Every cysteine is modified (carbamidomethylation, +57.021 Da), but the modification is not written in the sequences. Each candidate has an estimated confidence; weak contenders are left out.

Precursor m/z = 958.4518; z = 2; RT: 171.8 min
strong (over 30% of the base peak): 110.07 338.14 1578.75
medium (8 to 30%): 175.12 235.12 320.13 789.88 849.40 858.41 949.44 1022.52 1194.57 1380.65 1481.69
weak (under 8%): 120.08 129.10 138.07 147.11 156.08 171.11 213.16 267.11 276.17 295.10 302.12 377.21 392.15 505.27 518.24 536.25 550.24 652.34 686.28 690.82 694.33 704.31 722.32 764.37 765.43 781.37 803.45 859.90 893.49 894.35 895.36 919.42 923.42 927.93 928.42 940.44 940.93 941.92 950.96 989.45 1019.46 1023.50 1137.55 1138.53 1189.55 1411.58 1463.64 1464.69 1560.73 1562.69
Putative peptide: AEHPTWGDEQLFQTTR [almost certain]
Formula: C84H122N24O28
Error: +1.6 ppm
Bond coverage: 14 of 15
From protein: Prostaglandin G/H synthase 1 (PTGS1, P23219)
Taxon: Homo sapiens
Measured neutral mass: 1914.889 Da
Stretches of unproven order: A1-E2
Ion assignments:
- H immonium, 110.07
- F immonium, 120.08
- y(1)+, 175.12
- int(HP), 235.12
- int(EH), 267.11
- y(2)+, 276.17
- b(3)-H2O+, 320.13
- b(3)+, 338.14
- y(3)+, 377.21
- y(4)+, 505.27
- b(5)-H2O+, 518.24
- b(5)+, 536.25
- y(5)+, 652.34
- int(PTWGDE), 686.28
- a(6)+, 694.33
- b(6)-H2O+, 704.31
- b(6)+, 722.32
- y(6)+, 765.43
- y(13)-NH3++, 781.37
- y(13)++, 789.88
- y(14)-H2O++, 849.40
- y(14)++, 858.41
- y(7)+, 893.49
- p-H2O++, 949.44
- y(8)+, 1022.52
- y(9)+, 1137.55
- y(10)+, 1194.57
- y(11)+, 1380.65
- y(12)+, 1481.69
- y(13)-H2O+, 1560.73
- y(13)+, 1578.75

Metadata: The biological material was derived from Homo sapiens. Sample details: material: primary fallopian tube epithelial cells. The digesting enzyme was trypsin. MS/MS fragmentation: HCD.